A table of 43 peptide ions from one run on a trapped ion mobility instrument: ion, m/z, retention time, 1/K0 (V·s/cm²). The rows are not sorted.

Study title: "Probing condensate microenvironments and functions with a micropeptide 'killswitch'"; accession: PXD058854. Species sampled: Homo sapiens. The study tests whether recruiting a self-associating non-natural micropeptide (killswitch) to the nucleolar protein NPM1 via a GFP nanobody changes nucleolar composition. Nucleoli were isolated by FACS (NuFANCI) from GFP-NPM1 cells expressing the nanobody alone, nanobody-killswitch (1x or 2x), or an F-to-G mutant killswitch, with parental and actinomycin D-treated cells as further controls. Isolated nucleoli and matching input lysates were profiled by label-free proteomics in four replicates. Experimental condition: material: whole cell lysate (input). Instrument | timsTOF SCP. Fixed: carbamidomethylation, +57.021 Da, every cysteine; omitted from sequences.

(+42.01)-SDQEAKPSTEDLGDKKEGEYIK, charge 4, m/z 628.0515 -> 1/K0 0.881, RT 20.4 min
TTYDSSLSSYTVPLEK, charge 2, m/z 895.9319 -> 1/K0 1.109, RT 37.8 min
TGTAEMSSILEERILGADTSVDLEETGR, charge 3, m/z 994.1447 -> 1/K0 1.046, RT 50.9 min
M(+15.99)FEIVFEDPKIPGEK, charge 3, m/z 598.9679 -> 1/K0 0.852, RT 44.0 min
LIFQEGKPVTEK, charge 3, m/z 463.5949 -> 1/K0 0.819, RT 25.0 min
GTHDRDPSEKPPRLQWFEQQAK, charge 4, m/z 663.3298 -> 1/K0 0.934, RT 28.2 min
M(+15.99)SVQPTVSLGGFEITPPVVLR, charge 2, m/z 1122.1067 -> 1/K0 1.252, RT 57.9 min
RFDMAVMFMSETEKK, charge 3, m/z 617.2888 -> 1/K0 0.901, RT 42.0 min
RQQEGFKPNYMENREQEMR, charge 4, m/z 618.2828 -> 1/K0 0.891, RT 18.8 min
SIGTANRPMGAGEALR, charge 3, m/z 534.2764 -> 1/K0 0.779, RT 21.1 min
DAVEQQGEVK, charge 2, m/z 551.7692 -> 1/K0 0.847, RT 12.0 min
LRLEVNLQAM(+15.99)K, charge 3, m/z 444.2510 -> 1/K0 0.740, RT 31.0 min
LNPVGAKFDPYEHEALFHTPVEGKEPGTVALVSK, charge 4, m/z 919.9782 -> 1/K0 1.099, RT 40.6 min
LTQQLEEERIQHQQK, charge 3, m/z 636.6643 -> 1/K0 0.875, RT 15.8 min
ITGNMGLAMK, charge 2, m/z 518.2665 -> 1/K0 0.820, RT 26.7 min
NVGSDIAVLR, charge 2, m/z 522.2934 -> 1/K0 0.845, RT 31.0 min
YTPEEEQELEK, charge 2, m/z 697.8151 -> 1/K0 0.975, RT 18.4 min
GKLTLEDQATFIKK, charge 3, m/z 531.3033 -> 1/K0 0.813, RT 28.0 min
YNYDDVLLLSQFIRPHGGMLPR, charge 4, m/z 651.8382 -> 1/K0 0.979, RT 56.5 min
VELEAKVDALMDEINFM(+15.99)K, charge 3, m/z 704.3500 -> 1/K0 0.858, RT 52.1 min
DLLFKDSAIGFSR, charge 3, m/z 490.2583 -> 1/K0 0.760, RT 44.2 min
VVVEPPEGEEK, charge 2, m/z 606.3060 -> 1/K0 0.908, RT 19.0 min
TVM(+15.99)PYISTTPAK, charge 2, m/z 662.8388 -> 1/K0 0.956, RT 32.3 min
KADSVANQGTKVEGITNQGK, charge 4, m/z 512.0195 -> 1/K0 0.812, RT 16.1 min
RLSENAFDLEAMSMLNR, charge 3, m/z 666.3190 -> 1/K0 0.931, RT 47.0 min
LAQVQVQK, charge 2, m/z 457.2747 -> 1/K0 0.796, RT 15.5 min
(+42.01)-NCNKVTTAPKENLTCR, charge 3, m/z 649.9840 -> 1/K0 0.820, RT 14.4 min
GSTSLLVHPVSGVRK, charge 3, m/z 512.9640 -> 1/K0 0.807, RT 22.7 min
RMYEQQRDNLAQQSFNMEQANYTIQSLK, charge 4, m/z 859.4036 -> 1/K0 1.040, RT 39.6 min
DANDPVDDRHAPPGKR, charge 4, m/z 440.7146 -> 1/K0 0.739, RT 11.5 min
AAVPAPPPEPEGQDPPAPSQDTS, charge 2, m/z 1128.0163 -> 1/K0 1.209, RT 27.6 min
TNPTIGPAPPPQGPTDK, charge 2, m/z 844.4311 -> 1/K0 1.045, RT 22.8 min
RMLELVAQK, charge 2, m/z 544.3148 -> 1/K0 0.870, RT 24.5 min
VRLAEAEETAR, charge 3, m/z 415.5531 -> 1/K0 0.734, RT 15.5 min
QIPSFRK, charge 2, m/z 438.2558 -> 1/K0 0.771, RT 17.3 min
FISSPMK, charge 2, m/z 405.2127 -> 1/K0 0.729, RT 21.6 min
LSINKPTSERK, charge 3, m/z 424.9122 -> 1/K0 0.717, RT 12.6 min
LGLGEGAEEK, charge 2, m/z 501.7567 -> 1/K0 0.841, RT 18.4 min
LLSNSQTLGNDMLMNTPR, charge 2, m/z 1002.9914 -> 1/K0 1.170, RT 40.1 min
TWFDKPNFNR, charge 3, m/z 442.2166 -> 1/K0 0.771, RT 31.1 min
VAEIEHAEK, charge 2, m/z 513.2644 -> 1/K0 0.867, RT 11.5 min
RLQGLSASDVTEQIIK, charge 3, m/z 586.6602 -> 1/K0 0.878, RT 37.8 min
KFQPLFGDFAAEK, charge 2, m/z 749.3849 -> 1/K0 1.040, RT 40.6 min